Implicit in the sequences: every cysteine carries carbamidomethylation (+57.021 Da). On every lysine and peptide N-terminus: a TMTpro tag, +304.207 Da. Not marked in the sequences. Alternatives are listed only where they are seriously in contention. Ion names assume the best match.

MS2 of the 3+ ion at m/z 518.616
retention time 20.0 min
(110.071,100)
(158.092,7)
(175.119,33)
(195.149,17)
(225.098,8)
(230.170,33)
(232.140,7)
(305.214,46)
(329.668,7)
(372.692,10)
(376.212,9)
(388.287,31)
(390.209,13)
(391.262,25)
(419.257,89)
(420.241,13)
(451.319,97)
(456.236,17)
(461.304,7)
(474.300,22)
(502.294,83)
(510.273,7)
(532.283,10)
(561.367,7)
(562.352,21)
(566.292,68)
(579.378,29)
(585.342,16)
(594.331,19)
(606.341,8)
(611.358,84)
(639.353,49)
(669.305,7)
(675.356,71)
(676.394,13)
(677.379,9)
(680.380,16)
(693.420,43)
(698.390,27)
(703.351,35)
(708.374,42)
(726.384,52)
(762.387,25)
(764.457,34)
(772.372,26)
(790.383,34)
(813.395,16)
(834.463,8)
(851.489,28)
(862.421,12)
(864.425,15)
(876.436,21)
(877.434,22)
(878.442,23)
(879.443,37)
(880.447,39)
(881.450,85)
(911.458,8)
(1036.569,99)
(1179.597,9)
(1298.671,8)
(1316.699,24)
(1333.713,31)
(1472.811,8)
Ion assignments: {"y(1)": 451.32, "y(2)": 579.38, "y(3)": 693.42, "y(4)": 764.46, "y(5)": 851.49, "b(1)": 419.26, "b(2)": 566.29, "b(3)": 703.35, "b(4)": 790.38, "y(2)-H2O": 561.37, "y(2)-NH3": 562.35, "y(3)-NH3": 676.39, "y(5)-NH3": 834.46, "b(2)-CH4SO": 502.29, "b(3)-CH4SO": 639.35, "b(4)-CH4SO": 726.38, "b(4)-H2O": 772.37, "b(6)-CH4SO": 911.46, "a(1)": 391.26, "a(3)": 675.36, "a(4)": 762.39, "imm. H": 110.07, "cleaved tag": 305.21}
Ranked matches:
#1 NM[+15.9949]HSANQK | 99%
Molecular formula: C52[13C]14H110N16[15N]4O20S
Explained intensity: 52%
Bonds covered: 7 of 7
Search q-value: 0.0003
Protein match: Perilipin-2 (Plin2, P43883)
Protein positions: 264-271
Neutral mass: 1552.826 Da
Residues whose order the peaks leave open: none

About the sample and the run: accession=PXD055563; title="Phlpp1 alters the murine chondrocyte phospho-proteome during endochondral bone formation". Source organism: Mus musculus. The study asks whether the phosphatases Phlpp1 and Phlpp2 regulate endochondral ossification and how their loss changes chondrocyte signaling. Chondrocytes from wild type, Phlpp1-/-, Phlpp2-/- and Phlpp1/2 double knockout mice were profiled by TMTpro-multiplexed total and phospho-proteomics, alongside transcriptomics. Sample details: material: chondrocytes; extract: total protein (unenriched); fraction: 03. Digestion: trypsin. Data were collected on Orbitrap Fusion Lumos.